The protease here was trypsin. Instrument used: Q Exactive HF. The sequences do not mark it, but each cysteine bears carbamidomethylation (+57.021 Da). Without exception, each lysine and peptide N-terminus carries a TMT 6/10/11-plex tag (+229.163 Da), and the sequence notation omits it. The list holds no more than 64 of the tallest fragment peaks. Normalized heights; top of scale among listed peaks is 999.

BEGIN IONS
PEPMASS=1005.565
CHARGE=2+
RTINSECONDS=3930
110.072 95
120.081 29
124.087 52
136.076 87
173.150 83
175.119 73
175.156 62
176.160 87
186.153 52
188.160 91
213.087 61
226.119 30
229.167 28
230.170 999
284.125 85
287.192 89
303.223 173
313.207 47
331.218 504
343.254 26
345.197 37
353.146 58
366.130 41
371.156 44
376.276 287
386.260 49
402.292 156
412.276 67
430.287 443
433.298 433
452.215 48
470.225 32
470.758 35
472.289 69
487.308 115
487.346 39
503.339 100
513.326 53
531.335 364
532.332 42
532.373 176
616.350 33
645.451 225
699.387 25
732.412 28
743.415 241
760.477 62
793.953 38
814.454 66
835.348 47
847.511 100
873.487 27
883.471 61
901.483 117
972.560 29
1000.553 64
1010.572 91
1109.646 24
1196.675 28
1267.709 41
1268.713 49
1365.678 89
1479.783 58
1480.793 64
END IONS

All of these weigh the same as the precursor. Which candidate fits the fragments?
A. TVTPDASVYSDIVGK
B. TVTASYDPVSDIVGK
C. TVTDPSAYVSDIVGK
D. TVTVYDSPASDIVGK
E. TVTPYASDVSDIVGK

(A)

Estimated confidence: almost certain, 99%
Fragment assignments: 136.076 is imm Y, 213.087 is internal-PD, 230.170 is tag ion, 284.125 is internal-PDA, 303.223 is a1, 331.218 is b1, 366.130 is internal-YSD, 371.156 is internal-PDAS, 376.276 is y1, 402.292 is a2, 412.276 is b2-H2O, 430.287 is b2, 433.298 is y2, 470.225 is internal-PDASV, 503.339 is a3, 513.326 is b3-H2O, 531.335 is b3, 645.451 is y4, 743.415 is b5, 760.477 is y5, 814.454 is b6, 847.511 is y6, 873.487 is a7, 883.471 is b7-H2O, 901.483 is b7, 972.560 is a8, 1000.553 is b8, 1010.572 is y7, 1109.646 is y8, 1196.675 is y9, 1267.709 is y10, 1268.713 is y10 isotope, 1365.678 is b11, 1479.783 is y12, 1480.793 is y12 isotope